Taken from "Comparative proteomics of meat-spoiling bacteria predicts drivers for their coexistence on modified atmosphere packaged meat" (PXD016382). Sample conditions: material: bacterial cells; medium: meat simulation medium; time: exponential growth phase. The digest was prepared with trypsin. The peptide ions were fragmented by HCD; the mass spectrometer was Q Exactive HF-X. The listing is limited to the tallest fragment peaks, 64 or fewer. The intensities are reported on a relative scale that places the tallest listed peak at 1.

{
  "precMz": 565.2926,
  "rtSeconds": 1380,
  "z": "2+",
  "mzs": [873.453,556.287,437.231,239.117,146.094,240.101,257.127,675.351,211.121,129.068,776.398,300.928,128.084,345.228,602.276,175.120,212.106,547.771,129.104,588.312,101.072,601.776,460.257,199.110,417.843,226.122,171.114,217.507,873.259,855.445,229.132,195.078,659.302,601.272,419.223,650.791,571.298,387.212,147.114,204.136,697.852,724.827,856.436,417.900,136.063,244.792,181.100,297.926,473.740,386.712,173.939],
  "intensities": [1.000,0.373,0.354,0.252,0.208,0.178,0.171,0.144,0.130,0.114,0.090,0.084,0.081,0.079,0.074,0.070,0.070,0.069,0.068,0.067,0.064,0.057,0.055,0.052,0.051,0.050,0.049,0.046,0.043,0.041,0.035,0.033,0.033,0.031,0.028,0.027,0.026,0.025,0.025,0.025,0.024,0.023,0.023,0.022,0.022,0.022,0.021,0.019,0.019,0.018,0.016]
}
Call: QQPTSQDAVR
ID confidence: confident, 99%
Runners-up: none found
PTMs: none; Calculated mass: 1128.5523 Da; Backbone bonds with an ion: 7 of 9; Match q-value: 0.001; Stretches of unproven order: A8-V9
Explained peaks: [(101.072, "a1"), (171.114, "internal AV"), (175.120, "y1"), (181.100, "internal PT-H2O"), (199.110, "internal PT"), (226.122, "internal QP"), (229.132, "a2"), (239.117, "b2-H2O"), (240.101, "b2-NH3"), (257.127, "b2"), (345.228, "y3"), (437.231, "y8^2"), (460.257, "y4"), (556.287, "prec-H2O^2"), (588.312, "y5"), (675.351, "y6"), (776.398, "y7"), (855.445, "y8-H2O"), (873.453, "y8")]